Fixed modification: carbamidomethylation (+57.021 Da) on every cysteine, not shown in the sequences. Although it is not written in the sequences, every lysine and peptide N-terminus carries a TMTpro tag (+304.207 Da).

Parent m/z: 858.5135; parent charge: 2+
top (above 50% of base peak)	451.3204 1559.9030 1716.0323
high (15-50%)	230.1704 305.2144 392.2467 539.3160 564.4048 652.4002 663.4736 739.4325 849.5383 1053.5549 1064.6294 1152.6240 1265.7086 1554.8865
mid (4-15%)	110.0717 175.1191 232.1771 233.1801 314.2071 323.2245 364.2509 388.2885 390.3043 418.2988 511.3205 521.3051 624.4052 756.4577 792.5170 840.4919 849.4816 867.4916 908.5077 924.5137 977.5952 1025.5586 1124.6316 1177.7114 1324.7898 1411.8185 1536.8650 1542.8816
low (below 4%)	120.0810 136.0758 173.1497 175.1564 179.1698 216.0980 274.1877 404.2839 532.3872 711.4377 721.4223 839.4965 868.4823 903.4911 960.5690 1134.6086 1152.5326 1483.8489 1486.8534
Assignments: immonium F = 120.0810 | internal SQ = 216.0980 | whole tag = 305.2144 | a1 = 364.2509 | b1 = 392.2467 | y1 = 451.3204 | a2 = 511.3205 | b2-18 = 521.3051 | b2 = 539.3160 | y2 = 564.4048 | a3 = 624.4052 | b3 = 652.4002 | y3 = 663.4736 | a4 = 711.4377 | b4-18 = 721.4223 | b4 = 739.4325 | y4 = 792.5170 | a5 = 839.4965 | b5-18 = 849.4816 | y5 = 849.5383 | b5 = 867.4916 | b6 = 924.5137 | y6-17 = 960.5690 | y6 = 977.5952 | a7 = 1025.5586 | b7 = 1053.5549 | y7 = 1064.6294 | a8 = 1124.6316 | b8-18 = 1134.6086 | b8 = 1152.6240 | y8 = 1177.7114 | b9 = 1265.7086 | y9 = 1324.7898 | prec = 1716.0323
Plausible peptides:
  SFLSQGQ[Deamidated]VLK (confident)
Mods: deamidation on Q7 | Bonds covered: 9 of 9 | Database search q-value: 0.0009 | Source protein: ATP synthase peripheral stalk subunit OSCP, mitochondrial (ATP5PO, P48047) | Location: 163-172 | Residues whose order the peaks leave open: none

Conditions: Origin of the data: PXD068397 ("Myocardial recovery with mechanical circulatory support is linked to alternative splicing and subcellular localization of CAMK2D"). The sample analysed here came from Homo sapiens. The peptides result from digestion with trypsin. These spectra were measured on Q Exactive HF-X. Multiply charged fragments may be listed at their singly charged m/z, since the data were charge-deconvoluted.